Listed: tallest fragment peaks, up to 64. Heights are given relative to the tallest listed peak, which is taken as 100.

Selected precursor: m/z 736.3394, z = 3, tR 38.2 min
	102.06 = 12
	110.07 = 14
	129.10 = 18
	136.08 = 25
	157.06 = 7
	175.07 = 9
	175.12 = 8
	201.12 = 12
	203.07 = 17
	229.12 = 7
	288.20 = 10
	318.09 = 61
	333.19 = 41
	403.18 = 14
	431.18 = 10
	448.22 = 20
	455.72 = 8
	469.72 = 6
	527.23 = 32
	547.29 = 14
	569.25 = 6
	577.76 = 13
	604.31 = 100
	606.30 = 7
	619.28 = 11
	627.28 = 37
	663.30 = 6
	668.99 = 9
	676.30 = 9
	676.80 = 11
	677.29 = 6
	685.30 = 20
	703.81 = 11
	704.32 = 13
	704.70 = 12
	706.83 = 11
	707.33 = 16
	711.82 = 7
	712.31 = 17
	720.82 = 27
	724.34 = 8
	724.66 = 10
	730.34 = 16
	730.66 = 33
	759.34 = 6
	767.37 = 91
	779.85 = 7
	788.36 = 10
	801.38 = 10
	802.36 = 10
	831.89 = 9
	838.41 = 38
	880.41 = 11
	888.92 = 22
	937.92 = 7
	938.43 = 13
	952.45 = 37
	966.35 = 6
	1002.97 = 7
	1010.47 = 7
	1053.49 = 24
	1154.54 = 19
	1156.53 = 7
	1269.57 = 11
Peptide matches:
* SDDINKQHDTTNAYGVDTGR: confident, 99%
Molecular formula: C89H139N29O37
Precursor mass error: +3.5 ppm
Intensity explained: 82%
Bond coverage: 17 of 19
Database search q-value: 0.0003
Cleavage: one end was not made by the enzyme
Annotated peaks:
- y6, 604.31
- y7, 767.37
- b3, 318.09
- y3, 333.19
- y8, 838.41
- y9, 952.45
- p-NH3^3, 730.66
- b9^2, 527.23
- b13^2, 720.82
- imm. Y, 136.08
- y10, 1053.49
- y16^2, 888.92
- b12^2, 685.30
- y4, 448.22
- y11, 1154.54
- b2, 203.07
- b13-NH3^2, 712.31
- p-H2O^3, 730.34
- y19^3, 707.33
- imm. H, 110.07
- a4, 403.18
- y5, 547.29
- b10^2, 577.76
- y13^2+i, 704.32
- b8, 938.43
- internal-DI-CO, 201.12
- b11-H2O^2, 619.28
- y12, 1269.57
- y13^2, 703.81
- b16^2, 880.41
- b12-NH3^2, 676.80
- b14^2, 802.36
- b4, 431.18
- b7, 801.38
- y18^3, 668.99
- a2, 175.07
- b12-H2O^2, 676.30
- y15^2, 831.89
- y1, 175.12
- y18^2, 1002.97
- internal-DI, 229.12
- b13-H2O^2, 711.82
- b17^2, 937.92
- y14-NH3^2, 759.34
- b8^2, 469.72

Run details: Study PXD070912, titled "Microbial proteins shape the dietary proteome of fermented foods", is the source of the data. Sample conditions: material: tempeh; extract: SDS lysate, S-Trap tryptic peptides. Protein cleavage by trypsin. Precursors were fragmented using HCD; instrument: Orbitrap Exploris 480.